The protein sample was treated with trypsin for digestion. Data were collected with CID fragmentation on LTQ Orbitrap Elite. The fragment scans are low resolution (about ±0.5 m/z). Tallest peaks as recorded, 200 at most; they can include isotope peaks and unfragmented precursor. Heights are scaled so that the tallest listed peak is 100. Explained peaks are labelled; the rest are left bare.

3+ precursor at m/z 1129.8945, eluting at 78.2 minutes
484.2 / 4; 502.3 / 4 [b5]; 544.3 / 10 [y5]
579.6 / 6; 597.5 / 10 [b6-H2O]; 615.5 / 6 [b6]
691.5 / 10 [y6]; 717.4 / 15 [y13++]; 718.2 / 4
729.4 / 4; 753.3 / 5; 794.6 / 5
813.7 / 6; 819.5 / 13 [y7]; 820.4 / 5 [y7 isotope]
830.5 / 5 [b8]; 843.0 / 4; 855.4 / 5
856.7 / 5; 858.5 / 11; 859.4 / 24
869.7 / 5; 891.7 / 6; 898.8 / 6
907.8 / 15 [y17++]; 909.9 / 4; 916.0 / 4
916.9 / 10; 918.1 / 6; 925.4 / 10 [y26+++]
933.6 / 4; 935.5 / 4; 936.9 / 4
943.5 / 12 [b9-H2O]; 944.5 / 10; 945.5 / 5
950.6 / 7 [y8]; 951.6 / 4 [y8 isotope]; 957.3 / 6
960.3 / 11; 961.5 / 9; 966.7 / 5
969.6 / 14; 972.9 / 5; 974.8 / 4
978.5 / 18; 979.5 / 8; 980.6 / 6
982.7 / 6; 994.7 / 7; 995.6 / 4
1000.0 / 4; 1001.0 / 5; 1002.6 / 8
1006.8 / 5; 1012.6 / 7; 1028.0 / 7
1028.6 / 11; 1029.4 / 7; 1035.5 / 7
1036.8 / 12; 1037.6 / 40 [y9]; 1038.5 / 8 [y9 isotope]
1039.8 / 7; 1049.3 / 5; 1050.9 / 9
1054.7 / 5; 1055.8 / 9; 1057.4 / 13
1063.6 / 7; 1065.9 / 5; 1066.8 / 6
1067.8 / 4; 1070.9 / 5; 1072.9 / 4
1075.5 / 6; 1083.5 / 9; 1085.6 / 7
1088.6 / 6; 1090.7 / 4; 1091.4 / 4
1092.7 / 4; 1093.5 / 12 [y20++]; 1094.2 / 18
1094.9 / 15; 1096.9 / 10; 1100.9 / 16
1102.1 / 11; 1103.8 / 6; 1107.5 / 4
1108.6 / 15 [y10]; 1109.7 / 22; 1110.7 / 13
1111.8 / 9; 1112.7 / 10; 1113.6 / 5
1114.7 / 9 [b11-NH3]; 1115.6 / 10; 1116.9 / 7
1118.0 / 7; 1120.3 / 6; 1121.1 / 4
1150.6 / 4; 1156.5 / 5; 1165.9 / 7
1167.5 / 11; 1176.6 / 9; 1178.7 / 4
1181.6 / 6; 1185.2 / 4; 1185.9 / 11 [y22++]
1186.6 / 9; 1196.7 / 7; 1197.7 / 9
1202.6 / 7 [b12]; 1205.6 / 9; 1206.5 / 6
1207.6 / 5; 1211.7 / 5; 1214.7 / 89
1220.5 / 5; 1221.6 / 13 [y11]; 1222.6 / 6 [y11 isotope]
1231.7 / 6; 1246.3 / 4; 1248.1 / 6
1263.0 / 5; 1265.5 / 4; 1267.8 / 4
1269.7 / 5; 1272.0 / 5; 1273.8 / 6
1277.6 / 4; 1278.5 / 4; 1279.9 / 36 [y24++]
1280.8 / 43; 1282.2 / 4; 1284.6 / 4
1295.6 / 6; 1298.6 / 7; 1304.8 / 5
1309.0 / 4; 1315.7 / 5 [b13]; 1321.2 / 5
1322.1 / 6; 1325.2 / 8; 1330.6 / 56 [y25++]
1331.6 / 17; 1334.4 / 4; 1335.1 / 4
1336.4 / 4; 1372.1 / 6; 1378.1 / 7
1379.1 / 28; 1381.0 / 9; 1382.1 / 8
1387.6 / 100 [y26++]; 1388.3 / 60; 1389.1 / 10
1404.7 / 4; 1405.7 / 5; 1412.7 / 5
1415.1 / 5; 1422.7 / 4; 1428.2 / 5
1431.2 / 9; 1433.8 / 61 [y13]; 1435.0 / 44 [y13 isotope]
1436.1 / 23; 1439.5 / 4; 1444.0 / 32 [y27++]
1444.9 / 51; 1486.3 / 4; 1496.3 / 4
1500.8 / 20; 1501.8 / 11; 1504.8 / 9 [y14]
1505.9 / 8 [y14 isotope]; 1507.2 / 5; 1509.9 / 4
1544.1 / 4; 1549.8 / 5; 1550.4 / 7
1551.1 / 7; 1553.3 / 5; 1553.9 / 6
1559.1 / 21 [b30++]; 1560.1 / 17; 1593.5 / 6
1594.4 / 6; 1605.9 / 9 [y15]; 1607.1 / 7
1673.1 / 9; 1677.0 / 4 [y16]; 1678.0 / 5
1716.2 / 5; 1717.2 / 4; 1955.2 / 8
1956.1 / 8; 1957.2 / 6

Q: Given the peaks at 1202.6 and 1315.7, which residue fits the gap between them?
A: Measured gap 113.1 versus residue mass 113.1: a match to leucine or isoleucine (L/I).

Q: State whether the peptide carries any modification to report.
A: None to report.

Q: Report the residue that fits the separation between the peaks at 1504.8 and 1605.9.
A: The peaks are 101.1 apart, matching threonine (T) with residue mass 101.0.

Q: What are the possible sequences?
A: TTGELLNTMGLAIQMHATAPDLASMQFGSQPR
Chance of being right: 99%

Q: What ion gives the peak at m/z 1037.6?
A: Ion: y9. m/z: 1037.6. Corresponds to the last 9 residues (SMQFGSQPR), charge 1+.

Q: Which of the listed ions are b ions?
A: b5, b6, b8, b12, b13 and b30.

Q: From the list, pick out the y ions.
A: y5, y6, y7, y8, y9, y10, y11, y13, y14, y15, y16, y17, y20, y22, y24, y25, y26 and y27.

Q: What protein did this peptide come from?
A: Pyridine nucleotide-disulfide oxidoreductase (BAE30_14305, A0A1E7YSF5), residues 401 to 432 (shared; other genes: 1).